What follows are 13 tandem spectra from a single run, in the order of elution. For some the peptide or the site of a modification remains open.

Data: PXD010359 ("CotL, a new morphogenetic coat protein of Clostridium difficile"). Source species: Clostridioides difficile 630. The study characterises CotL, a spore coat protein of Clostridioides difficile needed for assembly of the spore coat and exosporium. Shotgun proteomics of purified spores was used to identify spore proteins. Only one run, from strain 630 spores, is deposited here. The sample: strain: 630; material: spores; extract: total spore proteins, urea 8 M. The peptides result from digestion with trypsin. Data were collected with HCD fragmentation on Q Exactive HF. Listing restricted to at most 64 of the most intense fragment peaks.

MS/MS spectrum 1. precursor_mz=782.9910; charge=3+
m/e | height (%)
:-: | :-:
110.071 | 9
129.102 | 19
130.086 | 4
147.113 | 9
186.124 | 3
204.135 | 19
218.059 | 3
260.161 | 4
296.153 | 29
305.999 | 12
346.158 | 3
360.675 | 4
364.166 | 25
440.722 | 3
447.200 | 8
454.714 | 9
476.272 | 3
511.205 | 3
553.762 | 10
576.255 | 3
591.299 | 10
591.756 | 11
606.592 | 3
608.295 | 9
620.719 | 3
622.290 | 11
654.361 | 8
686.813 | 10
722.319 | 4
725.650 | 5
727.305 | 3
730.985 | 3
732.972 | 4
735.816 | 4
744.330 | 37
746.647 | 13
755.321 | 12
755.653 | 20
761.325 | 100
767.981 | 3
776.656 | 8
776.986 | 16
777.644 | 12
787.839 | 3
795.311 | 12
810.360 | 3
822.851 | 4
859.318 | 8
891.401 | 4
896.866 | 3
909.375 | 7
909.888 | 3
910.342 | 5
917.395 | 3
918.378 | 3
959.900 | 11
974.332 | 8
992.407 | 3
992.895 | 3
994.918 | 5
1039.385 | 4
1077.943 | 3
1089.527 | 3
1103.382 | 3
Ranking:
1. RYRDESTPTHEDSC(cam)TM(ox)C(cam)GK as its M+1 isotope (prob. 0.99)
Neutral mass: 2345.951 Da (M+1 peak)
Marked peaks: 110.071 = immonium H, 129.102 = y1-H2O, 130.086 = y1-NH3, 147.113 = y1, 186.124 = y2-H2O, 204.135 = y2, 218.059 = internal C(cam)G, 296.153 = b4²⁺, 360.675 = b5²⁺, 364.166 = y3, 447.200 = y4-CH4SO, 454.714 = b7²⁺, 476.272 = b3, 511.205 = y4, 553.762 = b9²⁺, 591.299 = b4, 620.719 = y10²⁺, 622.290 = b10²⁺, 686.813 = b11²⁺, 735.816 = b12-NH3²⁺, 744.330 = b12²⁺, 761.325 = prec-CH4SO³⁺, 776.656 = prec-H2O³⁺, 776.986 = prec-NH3³⁺, 787.839 = b13²⁺, 795.311 = y7-CH4SO, 859.318 = y7, 891.401 = b7-NH3, 909.375 = b15-H2O²⁺, 910.342 = y8-CH4SO, 918.378 = b15²⁺, 974.332 = y8, 1039.385 = y9-CH4SO, 1103.382 = y9

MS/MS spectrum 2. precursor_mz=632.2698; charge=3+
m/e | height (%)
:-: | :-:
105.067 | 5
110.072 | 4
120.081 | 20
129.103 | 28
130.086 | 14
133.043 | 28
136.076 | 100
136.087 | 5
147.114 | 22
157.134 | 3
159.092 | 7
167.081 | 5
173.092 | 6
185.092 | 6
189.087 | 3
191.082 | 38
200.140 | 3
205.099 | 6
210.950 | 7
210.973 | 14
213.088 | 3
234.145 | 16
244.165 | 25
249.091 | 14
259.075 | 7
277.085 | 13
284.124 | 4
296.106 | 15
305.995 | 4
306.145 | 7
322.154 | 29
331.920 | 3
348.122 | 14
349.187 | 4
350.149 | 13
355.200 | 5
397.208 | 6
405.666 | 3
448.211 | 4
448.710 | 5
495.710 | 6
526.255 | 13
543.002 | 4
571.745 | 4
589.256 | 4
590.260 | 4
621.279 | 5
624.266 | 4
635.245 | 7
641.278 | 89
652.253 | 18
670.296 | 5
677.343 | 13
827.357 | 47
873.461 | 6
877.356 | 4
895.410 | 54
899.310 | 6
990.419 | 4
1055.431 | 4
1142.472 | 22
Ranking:
1. M(ox)EATGFVSC(cam)PQC(cam)HEPK as its M+1 isotope (prob. 0.99)
Neutral mass: 1893.788 Da (M+1 peak)
Marked peaks: 110.072 = immonium H, 120.081 = immonium F, 129.103 = y1-H2O, 130.086 = y1-NH3, 133.043 = immonium C(cam), 147.114 = y1, 213.088 = b2-CH4SO, 244.165 = y2, 249.091 = a2, 259.075 = b2-H2O, 277.085 = b2, 284.124 = b3-CH4SO, 306.145 = internal TGF, 348.122 = b3, 355.200 = y3-H2O, 448.211 = y7²⁺, 448.710 = y7²⁺ M+1, 571.745 = y9²⁺, 621.279 = y10²⁺, 635.245 = b6-H2O, 652.253 = internal PQC(cam)HE, 670.296 = y5, 895.410 = y7, 1055.431 = y8, 1142.472 = y9

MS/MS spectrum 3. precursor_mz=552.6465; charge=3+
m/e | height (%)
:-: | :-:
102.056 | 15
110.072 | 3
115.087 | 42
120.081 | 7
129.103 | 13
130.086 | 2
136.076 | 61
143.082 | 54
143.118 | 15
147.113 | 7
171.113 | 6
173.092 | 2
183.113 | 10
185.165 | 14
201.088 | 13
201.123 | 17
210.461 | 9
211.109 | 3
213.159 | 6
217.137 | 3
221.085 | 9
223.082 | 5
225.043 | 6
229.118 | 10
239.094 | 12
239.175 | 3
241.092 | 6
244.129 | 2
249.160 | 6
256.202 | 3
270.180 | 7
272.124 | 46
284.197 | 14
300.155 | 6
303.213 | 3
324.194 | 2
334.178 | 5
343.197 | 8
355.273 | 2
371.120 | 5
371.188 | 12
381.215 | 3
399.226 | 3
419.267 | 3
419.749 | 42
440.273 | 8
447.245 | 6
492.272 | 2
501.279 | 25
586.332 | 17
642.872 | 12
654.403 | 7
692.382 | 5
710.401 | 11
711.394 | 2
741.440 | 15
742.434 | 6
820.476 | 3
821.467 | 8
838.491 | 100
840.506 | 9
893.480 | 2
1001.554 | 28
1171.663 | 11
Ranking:
1. AAEVIGIYPSTIHRK as its M+1 isotope (prob. 0.99)
Neutral mass: 1654.918 Da (M+1 peak)
Marked peaks: 102.056 = immonium E, 110.072 = immonium H, 115.087 = a2, 129.103 = y1-H2O, 130.086 = y1-NH3, 136.076 = immonium Y, 143.082 = b2, 143.118 = internal IG-CO, 147.113 = y1, 171.113 = internal IG, 173.092 = internal AE-CO, 185.165 = internal VI-CO, 201.088 = internal AE, 201.123 = internal EV-CO, 211.109 = internal EV-H2O, 213.159 = internal VI, 229.118 = internal EV, 244.129 = a3, 270.180 = internal VIG, 272.124 = b3, 284.197 = internal IGI, 300.155 = internal AEV, 303.213 = y2, 334.178 = internal GIY, 343.197 = a4, 371.188 = b4, 399.226 = internal EVIG, 419.749 = y7²⁺, 440.273 = y3, 492.272 = y8-H2O²⁺, 501.279 = y8²⁺, 586.332 = y10²⁺, 642.872 = y11²⁺, 654.403 = y5, 692.382 = internal PSTIHR, 741.440 = y6, 820.476 = y7-H2O, 821.467 = y7-NH3, 838.491 = y7, 1001.554 = y8, 1171.663 = y10

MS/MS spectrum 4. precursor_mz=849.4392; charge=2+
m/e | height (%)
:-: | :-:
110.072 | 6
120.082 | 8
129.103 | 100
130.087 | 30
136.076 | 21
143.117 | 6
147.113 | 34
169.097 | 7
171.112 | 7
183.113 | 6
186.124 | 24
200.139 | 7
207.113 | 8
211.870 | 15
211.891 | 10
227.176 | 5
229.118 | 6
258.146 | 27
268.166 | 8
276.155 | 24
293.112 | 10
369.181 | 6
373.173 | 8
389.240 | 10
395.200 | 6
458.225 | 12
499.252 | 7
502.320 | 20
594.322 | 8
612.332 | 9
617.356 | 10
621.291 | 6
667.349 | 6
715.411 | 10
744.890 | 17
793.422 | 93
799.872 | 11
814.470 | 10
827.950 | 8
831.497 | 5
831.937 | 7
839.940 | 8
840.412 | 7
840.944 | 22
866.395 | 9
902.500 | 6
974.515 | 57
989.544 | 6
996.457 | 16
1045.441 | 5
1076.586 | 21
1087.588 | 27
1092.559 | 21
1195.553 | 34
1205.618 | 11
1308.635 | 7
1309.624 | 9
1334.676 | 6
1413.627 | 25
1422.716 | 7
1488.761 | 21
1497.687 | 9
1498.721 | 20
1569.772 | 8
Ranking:
1. KAYEESSATIDILEK as its M+1 isotope (prob. 0.99)
Neutral mass: 1696.864 Da (M+1 peak)
Marked peaks: 129.103 = y1-H2O, 130.087 = y1-NH3, 136.076 = immonium Y, 147.113 = y1, 183.113 = b2-NH3, 200.139 = b2, 258.146 = y2-H2O, 276.155 = y2, 389.240 = y3, 502.320 = y4, 594.322 = y11-H2O²⁺, 617.356 = y5, 621.291 = b5, 814.470 = y7-NH3, 831.497 = y7, 839.940 = prec-H2O²⁺, 840.412 = prec-NH3²⁺, 866.395 = b8, 989.544 = y9, 1076.586 = y10, 1195.553 = b11, 1205.618 = y11, 1308.635 = b12, 1334.676 = y12

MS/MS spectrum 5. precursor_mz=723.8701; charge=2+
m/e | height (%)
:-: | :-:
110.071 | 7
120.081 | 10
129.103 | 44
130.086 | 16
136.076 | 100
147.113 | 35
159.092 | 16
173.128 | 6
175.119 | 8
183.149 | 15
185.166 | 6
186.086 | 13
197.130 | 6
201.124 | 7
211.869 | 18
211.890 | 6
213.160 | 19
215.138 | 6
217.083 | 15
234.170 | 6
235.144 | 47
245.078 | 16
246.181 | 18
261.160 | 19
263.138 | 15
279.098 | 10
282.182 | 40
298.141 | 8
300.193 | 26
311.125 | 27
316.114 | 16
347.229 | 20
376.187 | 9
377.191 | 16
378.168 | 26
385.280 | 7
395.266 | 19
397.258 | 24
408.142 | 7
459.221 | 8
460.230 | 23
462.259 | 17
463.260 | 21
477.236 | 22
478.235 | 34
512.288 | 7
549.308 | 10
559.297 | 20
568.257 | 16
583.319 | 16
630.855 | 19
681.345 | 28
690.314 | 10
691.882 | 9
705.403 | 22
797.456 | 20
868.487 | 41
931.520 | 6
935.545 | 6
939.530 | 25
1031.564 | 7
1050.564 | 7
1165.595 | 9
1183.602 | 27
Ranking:
1. VYDEAATIADHLK as its M+1 isotope (prob. 0.99)
Neutral mass: 1445.726 Da (M+1 peak)
Marked peaks: 110.071 = immonium H, 129.103 = y1-H2O, 130.086 = y1-NH3, 136.076 = immonium Y, 147.113 = y1, 235.144 = a2, 263.138 = b2, 316.114 = internal DEA, 378.168 = b3, 397.258 = y3, 408.142 = internal YDE, 512.288 = y4, 583.319 = y5, 797.456 = y7, 868.487 = y8, 939.530 = y9, 1050.564 = y10-H2O, 1165.595 = y11-H2O, 1183.602 = y11

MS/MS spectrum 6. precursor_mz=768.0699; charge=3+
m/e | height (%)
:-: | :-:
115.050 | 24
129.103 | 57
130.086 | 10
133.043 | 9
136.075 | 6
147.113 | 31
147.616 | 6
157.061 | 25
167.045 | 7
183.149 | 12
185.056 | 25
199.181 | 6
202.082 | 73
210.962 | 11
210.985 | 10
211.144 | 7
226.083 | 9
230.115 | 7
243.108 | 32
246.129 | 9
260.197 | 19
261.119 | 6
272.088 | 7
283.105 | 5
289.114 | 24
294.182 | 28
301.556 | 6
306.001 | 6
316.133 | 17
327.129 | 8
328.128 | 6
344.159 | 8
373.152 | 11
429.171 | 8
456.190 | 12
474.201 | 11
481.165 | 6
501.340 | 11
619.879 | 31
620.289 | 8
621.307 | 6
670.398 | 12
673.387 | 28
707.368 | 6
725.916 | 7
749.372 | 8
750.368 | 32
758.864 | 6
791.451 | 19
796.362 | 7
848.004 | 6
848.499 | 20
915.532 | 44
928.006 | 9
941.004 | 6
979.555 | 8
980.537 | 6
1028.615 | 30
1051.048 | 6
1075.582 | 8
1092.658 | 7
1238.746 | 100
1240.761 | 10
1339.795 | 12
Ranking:
1. SNSGTC(cam)INQTPIINKGDQIIK as its M+1 isotope (prob. 0.99)
Neutral mass: 2301.188 Da (M+1 peak)
Marked peaks: 129.103 = y1-H2O, 130.086 = y1-NH3, 133.043 = immonium C(cam), 147.113 = y1, 183.149 = internal PI-CO, 185.056 = b2-NH3, 202.082 = b2, 211.144 = internal PI, 230.115 = internal QT, 243.108 = internal NQ, 260.197 = y2, 261.119 = a3, 272.088 = b3-NH3, 289.114 = b3, 328.128 = b4-H2O, 344.159 = internal NQT, 429.171 = b5-H2O, 501.340 = y4, 619.879 = y11²⁺, 670.398 = y12²⁺, 673.387 = y6, 725.916 = y13-NH3²⁺, 791.451 = y14²⁺, 915.532 = y8, 928.006 = y16²⁺, 1028.615 = y9, 1238.746 = y11, 1339.795 = y12

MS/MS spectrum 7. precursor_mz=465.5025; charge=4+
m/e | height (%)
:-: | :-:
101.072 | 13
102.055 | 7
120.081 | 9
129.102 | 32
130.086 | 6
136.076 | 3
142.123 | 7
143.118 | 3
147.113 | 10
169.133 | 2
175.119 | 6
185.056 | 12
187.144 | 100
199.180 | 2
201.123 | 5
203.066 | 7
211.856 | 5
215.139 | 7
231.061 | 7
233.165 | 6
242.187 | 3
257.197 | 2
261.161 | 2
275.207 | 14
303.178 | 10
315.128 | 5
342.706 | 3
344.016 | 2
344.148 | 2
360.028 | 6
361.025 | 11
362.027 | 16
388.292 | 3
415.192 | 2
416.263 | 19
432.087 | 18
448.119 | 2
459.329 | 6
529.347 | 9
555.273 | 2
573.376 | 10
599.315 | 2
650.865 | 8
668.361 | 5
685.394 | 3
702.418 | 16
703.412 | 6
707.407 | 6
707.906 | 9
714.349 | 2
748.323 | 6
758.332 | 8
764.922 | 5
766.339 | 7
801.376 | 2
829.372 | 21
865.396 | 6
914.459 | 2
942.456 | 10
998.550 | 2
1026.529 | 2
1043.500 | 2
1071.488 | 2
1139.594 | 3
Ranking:
1. TIDDLEREAIENAIKK as its M+1 isotope (prob. 0.99)
Neutral mass: 1857.981 Da (M+1 peak)
Marked peaks: 102.055 = immonium E, 129.102 = y1-H2O, 130.086 = y1-NH3, 147.113 = y1, 187.144 = a2, 215.139 = b2, 257.197 = y2-H2O, 275.207 = y2, 315.128 = internal ENA, 342.706 = y6-H2O²⁺, 344.148 = internal IDD, 388.292 = y3, 415.192 = internal ERE, 459.329 = y4, 573.376 = y5, 650.865 = y11²⁺, 685.394 = y6-NH3, 702.418 = y6, 707.407 = y12²⁺, 707.906 = y12²⁺ M+1, 764.922 = y13²⁺, 998.550 = y9-NH3, 1043.500 = b9

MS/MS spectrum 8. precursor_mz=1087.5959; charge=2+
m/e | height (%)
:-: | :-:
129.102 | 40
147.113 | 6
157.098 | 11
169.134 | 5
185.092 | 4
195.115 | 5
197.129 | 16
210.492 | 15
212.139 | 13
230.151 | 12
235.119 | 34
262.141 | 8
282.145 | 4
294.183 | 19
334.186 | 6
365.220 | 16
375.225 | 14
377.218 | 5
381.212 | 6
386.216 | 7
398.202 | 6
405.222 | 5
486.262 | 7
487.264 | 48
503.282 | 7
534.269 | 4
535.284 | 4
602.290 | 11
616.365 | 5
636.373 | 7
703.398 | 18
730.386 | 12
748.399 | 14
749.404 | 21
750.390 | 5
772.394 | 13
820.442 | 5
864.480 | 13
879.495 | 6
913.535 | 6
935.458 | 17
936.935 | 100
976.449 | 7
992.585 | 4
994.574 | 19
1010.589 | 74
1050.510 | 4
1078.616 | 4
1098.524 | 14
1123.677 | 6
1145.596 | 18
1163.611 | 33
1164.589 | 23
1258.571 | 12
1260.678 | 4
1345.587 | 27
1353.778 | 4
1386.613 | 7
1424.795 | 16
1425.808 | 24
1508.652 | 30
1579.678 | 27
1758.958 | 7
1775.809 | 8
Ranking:
1. ADTKPHVAETLPPISLQLDK as its M+1 isotope (prob. 0.99)
Neutral mass: 2173.177 Da (M+1 peak)
Marked peaks: 129.102 = y1-H2O, 147.113 = y1, 262.141 = y2, 334.186 = internal PHV, 375.225 = y3, 398.202 = b4-H2O, 405.222 = internal PHVA, 486.262 = y4-NH3, 503.282 = y4, 534.269 = internal PHVAE, 616.365 = y5, 636.373 = internal PPISLQ, 703.398 = y6, 749.404 = b7, 820.442 = b8, 879.495 = y16²⁺, 913.535 = y8, 992.585 = y9-H2O, 1010.589 = y9, 1050.510 = b10, 1123.677 = y10, 1145.596 = b11-H2O, 1163.611 = b11, 1260.678 = b12, 1353.778 = y12, 1424.795 = y13, 1425.808 = y13 M+1

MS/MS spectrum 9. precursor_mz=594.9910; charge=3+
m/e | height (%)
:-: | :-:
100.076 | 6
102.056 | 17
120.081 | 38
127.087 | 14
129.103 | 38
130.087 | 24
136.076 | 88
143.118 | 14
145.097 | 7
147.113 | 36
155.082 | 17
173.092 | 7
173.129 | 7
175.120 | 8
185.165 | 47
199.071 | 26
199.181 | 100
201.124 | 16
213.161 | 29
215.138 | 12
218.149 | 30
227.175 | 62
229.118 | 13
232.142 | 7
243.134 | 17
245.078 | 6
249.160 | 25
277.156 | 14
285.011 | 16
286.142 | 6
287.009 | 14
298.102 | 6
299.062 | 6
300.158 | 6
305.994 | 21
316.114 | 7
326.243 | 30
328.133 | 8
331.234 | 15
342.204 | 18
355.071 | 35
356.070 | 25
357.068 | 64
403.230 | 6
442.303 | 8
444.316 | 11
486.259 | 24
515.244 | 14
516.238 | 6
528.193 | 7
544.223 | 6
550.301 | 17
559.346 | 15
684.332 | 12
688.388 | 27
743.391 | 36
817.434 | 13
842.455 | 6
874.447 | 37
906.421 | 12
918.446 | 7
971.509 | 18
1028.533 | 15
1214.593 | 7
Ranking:
1. IIVIEADGPGEEDIIAK as its M+1 isotope (prob. 0.99)
Neutral mass: 1781.951 Da (M+1 peak)
Marked peaks: 102.056 = immonium E, 129.103 = y1-H2O, 130.087 = y1-NH3, 147.113 = y1, 199.181 = a2, 201.124 = y2-NH3, 218.149 = y2, 227.175 = b2, 298.102 = internal EAD-H2O, 316.114 = internal EAD, 326.243 = b3, 331.234 = y3, 342.204 = internal VIE, 444.316 = y4, 486.259 = y9²⁺, 528.193 = internal PGEED, 559.346 = y5, 688.388 = y6, 817.434 = y7, 874.447 = y8, 971.509 = y9, 1028.533 = y10, 1214.593 = y12

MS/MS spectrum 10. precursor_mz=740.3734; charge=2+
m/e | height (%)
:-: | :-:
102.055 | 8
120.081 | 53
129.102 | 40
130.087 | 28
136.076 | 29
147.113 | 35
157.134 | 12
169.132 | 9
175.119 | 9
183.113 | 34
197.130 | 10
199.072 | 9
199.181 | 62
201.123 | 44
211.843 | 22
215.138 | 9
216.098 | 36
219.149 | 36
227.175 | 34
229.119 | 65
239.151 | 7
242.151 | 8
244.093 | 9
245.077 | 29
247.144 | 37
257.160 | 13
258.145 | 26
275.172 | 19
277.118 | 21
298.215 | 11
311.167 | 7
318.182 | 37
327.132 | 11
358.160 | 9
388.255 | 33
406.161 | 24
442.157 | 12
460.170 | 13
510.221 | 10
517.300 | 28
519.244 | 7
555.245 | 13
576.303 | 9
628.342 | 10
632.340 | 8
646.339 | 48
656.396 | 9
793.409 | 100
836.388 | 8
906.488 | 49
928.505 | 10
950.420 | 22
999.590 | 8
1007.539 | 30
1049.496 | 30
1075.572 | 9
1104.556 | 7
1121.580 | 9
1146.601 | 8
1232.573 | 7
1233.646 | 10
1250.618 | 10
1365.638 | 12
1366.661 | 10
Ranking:
1. IDENTLFEELQK as its M+1 isotope (prob. 0.99)
Neutral mass: 1478.732 Da (M+1 peak)
Marked peaks: 102.055 = immonium E, 120.081 = immonium F, 129.102 = y1-H2O, 130.087 = y1-NH3, 147.113 = y1, 197.130 = internal TL-H2O, 201.123 = a2, 215.138 = internal TL, 216.098 = internal NT, 229.119 = b2, 242.151 = internal LQ, 244.093 = internal EN, 245.077 = internal DE, 257.160 = y2-H2O, 258.145 = y2-NH3, 275.172 = y2, 277.118 = internal FE, 358.160 = b3, 388.255 = y3, 406.161 = internal FEE, 460.170 = internal DENT, 517.300 = y4, 519.244 = internal LFEE, 555.245 = b5-H2O, 646.339 = y5, 793.409 = y6, 906.488 = y7, 1007.539 = y8, 1104.556 = y9-NH3, 1121.580 = y9, 1250.618 = y10, 1365.638 = y11

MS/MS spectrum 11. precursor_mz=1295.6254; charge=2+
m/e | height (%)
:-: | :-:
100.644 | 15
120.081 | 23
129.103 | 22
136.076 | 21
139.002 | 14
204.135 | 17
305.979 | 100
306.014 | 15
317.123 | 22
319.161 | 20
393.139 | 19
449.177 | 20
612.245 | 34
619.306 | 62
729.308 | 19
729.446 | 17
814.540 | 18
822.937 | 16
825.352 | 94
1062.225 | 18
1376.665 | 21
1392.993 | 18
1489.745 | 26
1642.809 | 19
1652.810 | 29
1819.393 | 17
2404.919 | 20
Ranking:
1. (carb)-GSFNYNVIYIADDKNTISNVDGK (prob. 0.35)
Neutral mass: 2589.236 Da
Marked peaks: 120.081 = immonium F, 129.103 = y1-H2O, 136.076 = immonium Y, 204.135 = y2, 317.123 = b3-H2O, 319.161 = y3, 449.177 = b4, 612.245 = b5, 619.306 = y6, 825.352 = b7, 1376.665 = y13, 1489.745 = y14, 1652.810 = y15

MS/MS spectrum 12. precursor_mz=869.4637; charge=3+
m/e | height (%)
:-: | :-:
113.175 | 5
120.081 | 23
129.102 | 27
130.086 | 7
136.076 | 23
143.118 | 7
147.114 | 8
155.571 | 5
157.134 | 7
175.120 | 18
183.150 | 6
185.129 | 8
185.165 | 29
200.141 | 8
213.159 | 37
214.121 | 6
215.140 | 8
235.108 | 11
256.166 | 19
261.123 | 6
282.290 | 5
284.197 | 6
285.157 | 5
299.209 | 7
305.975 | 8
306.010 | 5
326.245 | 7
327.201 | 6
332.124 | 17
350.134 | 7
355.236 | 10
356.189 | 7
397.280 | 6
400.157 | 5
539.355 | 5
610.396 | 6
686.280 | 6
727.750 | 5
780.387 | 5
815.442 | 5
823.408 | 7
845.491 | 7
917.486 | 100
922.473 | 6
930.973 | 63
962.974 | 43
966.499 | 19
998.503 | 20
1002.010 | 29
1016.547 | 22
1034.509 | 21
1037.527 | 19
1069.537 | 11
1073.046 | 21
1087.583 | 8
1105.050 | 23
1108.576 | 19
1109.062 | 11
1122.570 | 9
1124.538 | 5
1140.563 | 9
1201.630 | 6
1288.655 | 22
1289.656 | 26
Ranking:
1. LVLAAAAAPSFVQRPPEFPYGM(ox)TR as its M+1 isotope (prob. 0.90)
Neutral mass: 2605.369 Da (M+1 peak)
Marked peaks: 120.081 = immonium F, 136.076 = immonium Y, 175.120 = y1, 185.165 = a2, 213.159 = b2, 214.121 = internal AAA, 256.166 = internal LAA, 284.197 = internal VLA, 285.157 = internal AAAA, 326.245 = b3, 327.201 = internal LAAA, 355.236 = internal VLAA, 397.280 = b4, 539.355 = b6, 610.396 = b7, 823.408 = y7-CH4SO, 930.973 = y16-CH4SO²⁺, 962.974 = y16²⁺, 966.499 = y17-CH4SO²⁺, 998.503 = y17²⁺, 1037.527 = y19-CH4SO²⁺, 1069.537 = y19²⁺, 1073.046 = y20-CH4SO²⁺, 1105.050 = y20²⁺, 1108.576 = y21-CH4SO²⁺, 1140.563 = y21²⁺

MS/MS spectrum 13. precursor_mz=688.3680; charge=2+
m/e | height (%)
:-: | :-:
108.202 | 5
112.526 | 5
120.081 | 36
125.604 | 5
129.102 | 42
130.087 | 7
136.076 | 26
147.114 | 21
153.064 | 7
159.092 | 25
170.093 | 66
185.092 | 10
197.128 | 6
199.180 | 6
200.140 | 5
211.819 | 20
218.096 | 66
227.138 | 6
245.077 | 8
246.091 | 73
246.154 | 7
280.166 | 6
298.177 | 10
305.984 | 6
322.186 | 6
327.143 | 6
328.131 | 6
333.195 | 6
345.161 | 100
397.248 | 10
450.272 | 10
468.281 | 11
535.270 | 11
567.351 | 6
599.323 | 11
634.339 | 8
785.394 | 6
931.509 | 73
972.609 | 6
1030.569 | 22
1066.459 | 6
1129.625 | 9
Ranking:
1. NMVVPSIVAMWK as its M+1 isotope (prob. 0.99)
Neutral mass: 1374.721 Da (M+1 peak)
Marked peaks: 129.102 = y1-H2O, 130.087 = y1-NH3, 147.114 = y1, 159.092 = immonium W, 185.092 = internal PS, 197.128 = internal VP, 218.096 = a2, 246.091 = b2, 280.166 = internal PSI-H2O, 298.177 = internal PSI, 327.143 = b3-H2O, 328.131 = b3-NH3, 333.195 = y2, 345.161 = b3, 397.248 = internal VPSI, 468.281 = internal PSIVA, 535.270 = y4, 599.323 = internal PSIVAM, 634.339 = y5, 931.509 = y8, 1030.569 = y9